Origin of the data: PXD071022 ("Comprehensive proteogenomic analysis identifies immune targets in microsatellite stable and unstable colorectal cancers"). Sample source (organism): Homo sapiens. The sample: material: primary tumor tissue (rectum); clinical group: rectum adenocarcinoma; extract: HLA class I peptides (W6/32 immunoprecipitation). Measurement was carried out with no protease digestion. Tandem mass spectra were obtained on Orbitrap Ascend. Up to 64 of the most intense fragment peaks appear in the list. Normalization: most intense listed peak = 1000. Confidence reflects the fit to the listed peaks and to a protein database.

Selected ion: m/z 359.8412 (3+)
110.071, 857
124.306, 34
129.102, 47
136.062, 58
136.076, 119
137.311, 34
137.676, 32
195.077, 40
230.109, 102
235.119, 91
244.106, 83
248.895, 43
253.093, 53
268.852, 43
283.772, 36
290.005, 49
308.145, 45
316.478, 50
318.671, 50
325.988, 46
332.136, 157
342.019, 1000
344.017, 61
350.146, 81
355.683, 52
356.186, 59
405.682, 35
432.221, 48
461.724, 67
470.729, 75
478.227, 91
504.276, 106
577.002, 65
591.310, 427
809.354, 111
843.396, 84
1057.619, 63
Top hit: HPDHSSREL (0.99)
PTMs: none
Formula: C44H68N16O16
Error: +1.7 ppm
Matched intensity: 47%
Backbone bonds with an ion: 5 of 8
Protein's organism: Homo sapiens
Annotated peaks:
504.276  y4
591.310  y5
843.396  y7
470.729  y8(2+)
235.119  b2
350.146  b3
244.106  b4(2+)
355.683  y6-18(2+)
461.724  y8-18(2+)
332.136  b3-18
253.093  internal DH
110.071  imm. H